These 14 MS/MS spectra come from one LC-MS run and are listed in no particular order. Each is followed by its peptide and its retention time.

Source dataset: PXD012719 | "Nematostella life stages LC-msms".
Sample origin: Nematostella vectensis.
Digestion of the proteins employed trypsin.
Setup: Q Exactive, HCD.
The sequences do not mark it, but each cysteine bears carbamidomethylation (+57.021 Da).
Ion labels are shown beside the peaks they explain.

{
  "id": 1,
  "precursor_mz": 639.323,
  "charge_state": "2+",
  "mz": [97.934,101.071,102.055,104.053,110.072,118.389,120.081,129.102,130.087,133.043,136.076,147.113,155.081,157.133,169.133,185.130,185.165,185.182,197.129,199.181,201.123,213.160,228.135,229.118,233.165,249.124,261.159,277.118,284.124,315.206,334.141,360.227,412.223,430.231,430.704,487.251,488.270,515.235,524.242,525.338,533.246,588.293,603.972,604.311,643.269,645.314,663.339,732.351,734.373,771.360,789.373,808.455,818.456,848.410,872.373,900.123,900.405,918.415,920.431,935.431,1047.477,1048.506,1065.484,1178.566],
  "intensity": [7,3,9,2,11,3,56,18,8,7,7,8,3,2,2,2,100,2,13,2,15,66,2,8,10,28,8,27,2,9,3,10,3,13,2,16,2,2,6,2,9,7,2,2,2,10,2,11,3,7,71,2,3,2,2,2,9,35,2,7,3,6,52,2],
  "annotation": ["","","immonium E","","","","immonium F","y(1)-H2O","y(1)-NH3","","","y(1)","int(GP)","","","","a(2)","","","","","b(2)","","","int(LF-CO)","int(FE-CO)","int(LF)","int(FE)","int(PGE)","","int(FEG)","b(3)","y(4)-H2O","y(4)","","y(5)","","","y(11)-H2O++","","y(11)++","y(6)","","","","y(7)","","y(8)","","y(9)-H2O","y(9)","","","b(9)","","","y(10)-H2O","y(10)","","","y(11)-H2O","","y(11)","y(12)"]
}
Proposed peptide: VLFEGSGTGPGEK
Conf.: 0.99
Recorded at 59.0 min

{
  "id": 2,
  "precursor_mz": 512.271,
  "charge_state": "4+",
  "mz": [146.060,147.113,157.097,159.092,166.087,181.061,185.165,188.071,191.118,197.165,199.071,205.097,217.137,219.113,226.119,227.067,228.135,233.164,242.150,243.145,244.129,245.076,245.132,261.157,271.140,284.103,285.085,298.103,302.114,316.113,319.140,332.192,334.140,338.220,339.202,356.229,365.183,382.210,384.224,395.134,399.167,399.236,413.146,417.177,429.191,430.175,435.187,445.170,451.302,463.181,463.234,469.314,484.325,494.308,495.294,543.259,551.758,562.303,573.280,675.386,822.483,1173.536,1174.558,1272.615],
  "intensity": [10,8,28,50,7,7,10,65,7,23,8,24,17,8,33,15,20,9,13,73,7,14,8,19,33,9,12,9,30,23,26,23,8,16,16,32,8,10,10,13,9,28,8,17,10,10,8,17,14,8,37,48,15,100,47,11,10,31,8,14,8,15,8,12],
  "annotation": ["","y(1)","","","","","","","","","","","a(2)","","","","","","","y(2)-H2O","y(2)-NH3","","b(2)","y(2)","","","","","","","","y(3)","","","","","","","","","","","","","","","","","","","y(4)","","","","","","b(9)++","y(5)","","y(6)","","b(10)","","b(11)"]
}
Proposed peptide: MLQEDELKDAVVLVMANK
Conf.: 0.99
Recorded at 117.7 min

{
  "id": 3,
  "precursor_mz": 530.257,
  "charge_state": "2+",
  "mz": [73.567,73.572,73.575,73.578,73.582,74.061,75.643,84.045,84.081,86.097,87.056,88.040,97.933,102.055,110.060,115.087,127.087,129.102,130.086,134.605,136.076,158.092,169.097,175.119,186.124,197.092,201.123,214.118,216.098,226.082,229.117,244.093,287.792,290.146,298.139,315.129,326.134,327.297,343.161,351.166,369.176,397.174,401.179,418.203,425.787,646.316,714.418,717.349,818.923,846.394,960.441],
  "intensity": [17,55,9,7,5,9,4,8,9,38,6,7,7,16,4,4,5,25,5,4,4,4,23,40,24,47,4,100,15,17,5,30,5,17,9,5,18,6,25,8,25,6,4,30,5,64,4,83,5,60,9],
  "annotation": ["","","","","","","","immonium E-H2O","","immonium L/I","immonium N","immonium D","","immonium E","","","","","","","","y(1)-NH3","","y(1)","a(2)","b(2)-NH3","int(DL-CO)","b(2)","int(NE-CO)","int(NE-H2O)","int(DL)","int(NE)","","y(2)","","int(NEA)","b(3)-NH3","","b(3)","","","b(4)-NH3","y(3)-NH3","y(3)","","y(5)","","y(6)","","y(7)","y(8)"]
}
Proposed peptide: VNEADLQDR
Conf.: 0.99
Recorded at 49.5 min

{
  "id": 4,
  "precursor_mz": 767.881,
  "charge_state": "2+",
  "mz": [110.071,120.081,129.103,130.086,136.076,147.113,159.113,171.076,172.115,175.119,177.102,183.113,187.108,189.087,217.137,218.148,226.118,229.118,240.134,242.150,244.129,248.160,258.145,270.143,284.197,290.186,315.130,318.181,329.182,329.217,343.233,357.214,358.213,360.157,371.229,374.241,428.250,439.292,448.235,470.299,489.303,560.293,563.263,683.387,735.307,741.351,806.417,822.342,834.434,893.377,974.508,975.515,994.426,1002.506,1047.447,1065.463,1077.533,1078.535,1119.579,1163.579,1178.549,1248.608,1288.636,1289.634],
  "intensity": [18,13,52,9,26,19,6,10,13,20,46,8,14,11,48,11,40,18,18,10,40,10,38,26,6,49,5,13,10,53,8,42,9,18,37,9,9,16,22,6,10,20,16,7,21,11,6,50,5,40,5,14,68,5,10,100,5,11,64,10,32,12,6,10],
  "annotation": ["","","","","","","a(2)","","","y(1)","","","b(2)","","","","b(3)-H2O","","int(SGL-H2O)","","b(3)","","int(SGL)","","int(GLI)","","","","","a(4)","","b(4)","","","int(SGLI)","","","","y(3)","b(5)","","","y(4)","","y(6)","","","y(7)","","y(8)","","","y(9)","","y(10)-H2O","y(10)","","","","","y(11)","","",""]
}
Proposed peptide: VSGLIATASGDDCIR
Conf.: 0.99
Recorded at 73.0 min

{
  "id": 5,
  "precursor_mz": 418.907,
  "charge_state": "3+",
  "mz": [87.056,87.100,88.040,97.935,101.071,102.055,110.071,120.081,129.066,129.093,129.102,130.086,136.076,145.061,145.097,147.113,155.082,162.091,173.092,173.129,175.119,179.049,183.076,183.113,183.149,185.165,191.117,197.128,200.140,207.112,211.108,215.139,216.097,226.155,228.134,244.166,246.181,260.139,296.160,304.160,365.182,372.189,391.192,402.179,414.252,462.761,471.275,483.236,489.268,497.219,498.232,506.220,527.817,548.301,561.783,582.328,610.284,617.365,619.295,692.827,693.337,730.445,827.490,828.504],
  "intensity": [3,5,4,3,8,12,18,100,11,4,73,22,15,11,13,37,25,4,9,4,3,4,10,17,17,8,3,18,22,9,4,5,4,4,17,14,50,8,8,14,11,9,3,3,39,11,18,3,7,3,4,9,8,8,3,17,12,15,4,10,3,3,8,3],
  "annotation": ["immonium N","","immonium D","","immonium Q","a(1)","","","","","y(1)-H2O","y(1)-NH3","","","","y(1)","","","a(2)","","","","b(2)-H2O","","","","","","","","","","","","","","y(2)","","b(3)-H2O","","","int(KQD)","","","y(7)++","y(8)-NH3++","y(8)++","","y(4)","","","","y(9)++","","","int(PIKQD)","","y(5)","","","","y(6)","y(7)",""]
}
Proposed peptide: EALNPIKQDVK
Conf.: 0.99
Recorded at 51.0 min

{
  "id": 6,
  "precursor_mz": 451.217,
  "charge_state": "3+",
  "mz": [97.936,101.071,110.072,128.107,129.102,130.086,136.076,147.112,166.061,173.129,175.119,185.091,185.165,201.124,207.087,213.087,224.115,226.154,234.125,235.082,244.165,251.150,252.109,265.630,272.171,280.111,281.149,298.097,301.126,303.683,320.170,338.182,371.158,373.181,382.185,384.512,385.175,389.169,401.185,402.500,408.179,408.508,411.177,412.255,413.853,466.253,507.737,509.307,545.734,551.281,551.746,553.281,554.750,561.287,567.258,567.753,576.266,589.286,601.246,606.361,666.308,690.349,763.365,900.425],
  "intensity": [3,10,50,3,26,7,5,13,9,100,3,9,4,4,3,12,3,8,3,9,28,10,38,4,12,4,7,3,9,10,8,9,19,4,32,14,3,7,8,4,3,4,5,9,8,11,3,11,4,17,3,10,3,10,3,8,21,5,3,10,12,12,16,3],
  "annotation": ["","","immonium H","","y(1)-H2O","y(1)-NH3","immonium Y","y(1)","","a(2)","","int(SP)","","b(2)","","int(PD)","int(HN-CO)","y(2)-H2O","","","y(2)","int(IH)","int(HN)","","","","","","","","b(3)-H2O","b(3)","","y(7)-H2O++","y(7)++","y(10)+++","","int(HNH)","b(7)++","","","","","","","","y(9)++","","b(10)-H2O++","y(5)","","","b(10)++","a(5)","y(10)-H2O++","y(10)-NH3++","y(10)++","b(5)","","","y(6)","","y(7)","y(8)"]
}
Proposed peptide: SIHNHPDYGSPK
Conf.: 0.99
Recorded at 43.6 min

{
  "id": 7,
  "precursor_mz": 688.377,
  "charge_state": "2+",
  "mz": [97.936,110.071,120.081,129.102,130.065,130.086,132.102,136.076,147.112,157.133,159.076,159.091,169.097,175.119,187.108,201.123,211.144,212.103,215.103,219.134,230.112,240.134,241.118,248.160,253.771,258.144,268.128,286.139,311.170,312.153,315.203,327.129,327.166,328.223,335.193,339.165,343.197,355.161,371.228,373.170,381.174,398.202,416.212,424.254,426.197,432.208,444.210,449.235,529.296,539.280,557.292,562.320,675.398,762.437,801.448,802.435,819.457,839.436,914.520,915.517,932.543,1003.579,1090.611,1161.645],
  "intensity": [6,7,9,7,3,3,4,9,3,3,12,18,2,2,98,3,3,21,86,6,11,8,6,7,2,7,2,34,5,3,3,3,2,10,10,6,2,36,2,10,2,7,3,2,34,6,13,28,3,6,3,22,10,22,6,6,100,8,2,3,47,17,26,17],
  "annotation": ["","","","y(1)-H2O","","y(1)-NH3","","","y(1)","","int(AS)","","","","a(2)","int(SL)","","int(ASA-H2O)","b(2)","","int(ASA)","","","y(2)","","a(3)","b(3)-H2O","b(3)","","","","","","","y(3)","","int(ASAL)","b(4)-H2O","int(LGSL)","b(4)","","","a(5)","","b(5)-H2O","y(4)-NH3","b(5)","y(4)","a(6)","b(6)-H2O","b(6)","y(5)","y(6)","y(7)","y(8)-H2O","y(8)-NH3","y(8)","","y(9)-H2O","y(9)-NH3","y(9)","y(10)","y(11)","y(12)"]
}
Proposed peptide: DVASALGSLINSTK
Conf.: 0.99
Recorded at 121.2 min

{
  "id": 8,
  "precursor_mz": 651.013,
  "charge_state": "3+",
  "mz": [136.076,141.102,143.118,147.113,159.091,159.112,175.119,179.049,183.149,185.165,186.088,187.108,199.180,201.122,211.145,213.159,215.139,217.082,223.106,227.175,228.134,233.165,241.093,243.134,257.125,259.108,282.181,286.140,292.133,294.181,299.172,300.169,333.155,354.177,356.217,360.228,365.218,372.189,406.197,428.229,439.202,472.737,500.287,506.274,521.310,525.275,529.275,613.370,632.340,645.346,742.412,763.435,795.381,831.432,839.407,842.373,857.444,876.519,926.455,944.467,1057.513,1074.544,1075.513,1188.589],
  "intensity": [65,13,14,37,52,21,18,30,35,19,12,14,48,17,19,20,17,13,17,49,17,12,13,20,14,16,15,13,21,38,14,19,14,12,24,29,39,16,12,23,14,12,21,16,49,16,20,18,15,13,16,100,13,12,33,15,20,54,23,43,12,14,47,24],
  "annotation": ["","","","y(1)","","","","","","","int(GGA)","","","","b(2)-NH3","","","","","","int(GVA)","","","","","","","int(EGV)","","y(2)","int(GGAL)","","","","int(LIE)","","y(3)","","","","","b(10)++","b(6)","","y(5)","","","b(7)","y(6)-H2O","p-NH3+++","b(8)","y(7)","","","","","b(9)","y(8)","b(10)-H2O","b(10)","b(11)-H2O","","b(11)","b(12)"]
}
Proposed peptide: KVSGGALEDSMLIEGVAFK
Conf.: 0.99
Recorded at 99.6 min

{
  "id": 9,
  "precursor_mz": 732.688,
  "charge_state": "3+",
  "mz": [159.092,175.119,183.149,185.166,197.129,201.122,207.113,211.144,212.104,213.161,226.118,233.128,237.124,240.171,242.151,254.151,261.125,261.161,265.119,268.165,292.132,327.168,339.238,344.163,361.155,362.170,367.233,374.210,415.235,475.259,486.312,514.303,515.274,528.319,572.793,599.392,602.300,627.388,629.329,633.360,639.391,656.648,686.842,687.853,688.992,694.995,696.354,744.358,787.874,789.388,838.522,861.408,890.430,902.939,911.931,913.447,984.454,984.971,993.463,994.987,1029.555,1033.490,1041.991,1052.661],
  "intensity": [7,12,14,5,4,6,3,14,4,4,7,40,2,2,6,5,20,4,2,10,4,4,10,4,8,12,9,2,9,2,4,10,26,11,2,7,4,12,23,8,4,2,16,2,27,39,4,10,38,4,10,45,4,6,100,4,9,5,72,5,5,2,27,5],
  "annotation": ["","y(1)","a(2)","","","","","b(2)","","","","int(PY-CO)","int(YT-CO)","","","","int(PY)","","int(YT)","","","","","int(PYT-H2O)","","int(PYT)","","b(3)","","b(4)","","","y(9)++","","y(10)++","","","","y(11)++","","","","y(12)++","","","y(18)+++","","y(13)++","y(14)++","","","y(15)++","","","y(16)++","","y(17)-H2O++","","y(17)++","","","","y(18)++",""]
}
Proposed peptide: IPYTFSDDIDQAGRELAER
Conf.: 0.99
Recorded at 101.0 min

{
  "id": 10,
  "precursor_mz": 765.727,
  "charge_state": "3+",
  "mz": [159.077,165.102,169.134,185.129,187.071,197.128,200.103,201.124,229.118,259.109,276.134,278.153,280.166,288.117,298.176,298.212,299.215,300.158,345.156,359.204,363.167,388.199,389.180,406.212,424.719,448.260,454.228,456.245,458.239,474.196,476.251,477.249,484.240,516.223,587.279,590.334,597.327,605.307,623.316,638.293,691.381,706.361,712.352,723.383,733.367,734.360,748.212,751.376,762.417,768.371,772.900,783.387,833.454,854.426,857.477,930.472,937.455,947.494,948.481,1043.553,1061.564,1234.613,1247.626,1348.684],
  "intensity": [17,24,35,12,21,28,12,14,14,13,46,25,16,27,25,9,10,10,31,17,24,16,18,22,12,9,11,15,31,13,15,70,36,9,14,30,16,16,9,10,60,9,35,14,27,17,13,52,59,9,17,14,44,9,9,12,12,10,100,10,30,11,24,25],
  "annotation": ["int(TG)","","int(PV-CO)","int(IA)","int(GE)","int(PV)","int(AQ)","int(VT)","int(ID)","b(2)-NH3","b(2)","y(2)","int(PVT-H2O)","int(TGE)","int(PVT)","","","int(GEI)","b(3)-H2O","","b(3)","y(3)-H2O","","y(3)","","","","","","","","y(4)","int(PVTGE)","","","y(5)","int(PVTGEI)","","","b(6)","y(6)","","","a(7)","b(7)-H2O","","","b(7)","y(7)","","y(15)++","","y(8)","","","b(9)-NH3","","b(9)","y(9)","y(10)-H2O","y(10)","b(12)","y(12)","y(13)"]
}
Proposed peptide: FQSFAGLPVTGEIDAATIAQMK
Conf.: 0.99
Recorded at 124.8 min

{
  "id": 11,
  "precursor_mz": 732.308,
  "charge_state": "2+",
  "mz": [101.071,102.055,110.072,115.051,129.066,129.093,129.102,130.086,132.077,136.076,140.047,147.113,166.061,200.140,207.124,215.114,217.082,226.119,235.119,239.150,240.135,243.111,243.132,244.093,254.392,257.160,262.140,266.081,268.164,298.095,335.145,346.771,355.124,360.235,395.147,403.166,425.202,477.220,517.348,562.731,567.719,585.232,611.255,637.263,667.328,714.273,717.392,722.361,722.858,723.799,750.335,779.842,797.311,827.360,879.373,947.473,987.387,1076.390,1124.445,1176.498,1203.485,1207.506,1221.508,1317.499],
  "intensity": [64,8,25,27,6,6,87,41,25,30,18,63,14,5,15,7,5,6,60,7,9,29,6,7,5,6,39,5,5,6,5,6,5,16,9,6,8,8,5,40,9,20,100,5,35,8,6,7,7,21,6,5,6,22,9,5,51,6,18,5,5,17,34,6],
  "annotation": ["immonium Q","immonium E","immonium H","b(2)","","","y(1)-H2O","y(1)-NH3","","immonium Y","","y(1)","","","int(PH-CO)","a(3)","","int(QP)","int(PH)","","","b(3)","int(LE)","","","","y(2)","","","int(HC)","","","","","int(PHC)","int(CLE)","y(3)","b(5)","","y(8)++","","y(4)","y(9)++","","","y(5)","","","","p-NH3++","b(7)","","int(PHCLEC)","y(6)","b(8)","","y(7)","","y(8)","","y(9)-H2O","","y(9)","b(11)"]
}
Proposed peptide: GGQPHCLECYDK
Conf.: 0.99
Recorded at 48.5 min

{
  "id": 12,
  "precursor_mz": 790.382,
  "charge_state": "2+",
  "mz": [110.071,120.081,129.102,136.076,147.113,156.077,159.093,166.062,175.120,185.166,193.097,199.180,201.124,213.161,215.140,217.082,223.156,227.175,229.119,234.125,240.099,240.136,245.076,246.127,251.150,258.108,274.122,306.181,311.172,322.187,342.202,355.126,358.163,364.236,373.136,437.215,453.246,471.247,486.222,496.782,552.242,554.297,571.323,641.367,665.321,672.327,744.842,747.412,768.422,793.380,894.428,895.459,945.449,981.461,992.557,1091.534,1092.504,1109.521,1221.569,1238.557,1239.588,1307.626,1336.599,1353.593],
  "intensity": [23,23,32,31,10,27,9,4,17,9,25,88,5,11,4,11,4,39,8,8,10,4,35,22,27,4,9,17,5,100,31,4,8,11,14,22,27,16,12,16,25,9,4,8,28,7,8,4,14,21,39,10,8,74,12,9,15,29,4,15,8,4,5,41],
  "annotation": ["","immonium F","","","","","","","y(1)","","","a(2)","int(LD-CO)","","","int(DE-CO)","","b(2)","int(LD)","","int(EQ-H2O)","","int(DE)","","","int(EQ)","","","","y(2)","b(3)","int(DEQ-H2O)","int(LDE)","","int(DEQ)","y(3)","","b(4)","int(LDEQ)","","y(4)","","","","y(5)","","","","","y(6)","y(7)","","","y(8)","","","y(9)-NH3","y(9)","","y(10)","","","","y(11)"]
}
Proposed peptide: LLDEQSTQIDDFR
Conf.: 0.99
Recorded at 82.6 min

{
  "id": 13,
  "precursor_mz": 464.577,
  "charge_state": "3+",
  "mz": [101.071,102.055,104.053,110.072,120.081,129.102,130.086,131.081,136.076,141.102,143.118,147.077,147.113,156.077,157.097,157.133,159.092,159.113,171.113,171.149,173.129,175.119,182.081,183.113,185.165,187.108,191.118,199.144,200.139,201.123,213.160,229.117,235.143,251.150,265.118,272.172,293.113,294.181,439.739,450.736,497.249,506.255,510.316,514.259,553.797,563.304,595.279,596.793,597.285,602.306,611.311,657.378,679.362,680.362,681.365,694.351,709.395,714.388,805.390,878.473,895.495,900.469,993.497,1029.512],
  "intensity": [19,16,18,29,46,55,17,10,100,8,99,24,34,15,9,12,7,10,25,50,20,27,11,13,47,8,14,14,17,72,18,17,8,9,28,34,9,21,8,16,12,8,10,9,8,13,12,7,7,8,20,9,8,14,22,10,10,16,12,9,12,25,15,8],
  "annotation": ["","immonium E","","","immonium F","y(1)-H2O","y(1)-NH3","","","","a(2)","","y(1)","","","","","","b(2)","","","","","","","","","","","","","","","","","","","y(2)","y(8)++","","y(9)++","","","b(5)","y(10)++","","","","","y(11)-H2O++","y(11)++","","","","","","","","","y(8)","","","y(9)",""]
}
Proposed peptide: AVDLDGNGKVEFK
Conf.: 0.99
Recorded at 62.0 min

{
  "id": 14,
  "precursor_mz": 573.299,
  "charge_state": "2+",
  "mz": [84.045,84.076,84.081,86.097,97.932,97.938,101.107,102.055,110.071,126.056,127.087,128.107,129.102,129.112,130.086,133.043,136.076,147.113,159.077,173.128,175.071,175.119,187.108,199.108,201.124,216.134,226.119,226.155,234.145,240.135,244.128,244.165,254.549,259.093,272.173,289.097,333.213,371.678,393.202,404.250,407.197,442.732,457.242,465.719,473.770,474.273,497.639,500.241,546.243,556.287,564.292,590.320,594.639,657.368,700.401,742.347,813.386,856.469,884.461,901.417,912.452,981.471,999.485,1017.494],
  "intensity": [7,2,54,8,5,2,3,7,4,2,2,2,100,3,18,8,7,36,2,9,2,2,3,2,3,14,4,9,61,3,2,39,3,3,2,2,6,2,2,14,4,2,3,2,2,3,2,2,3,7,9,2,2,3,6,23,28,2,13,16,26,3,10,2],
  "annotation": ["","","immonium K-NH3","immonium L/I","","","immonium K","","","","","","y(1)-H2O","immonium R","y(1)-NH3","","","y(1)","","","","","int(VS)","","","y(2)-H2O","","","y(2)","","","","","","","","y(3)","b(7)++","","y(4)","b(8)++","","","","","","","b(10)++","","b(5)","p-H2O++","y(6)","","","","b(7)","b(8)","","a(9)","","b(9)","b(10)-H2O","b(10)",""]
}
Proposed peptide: LNRGDADAVSK
Conf.: 0.98
Recorded at 44.7 min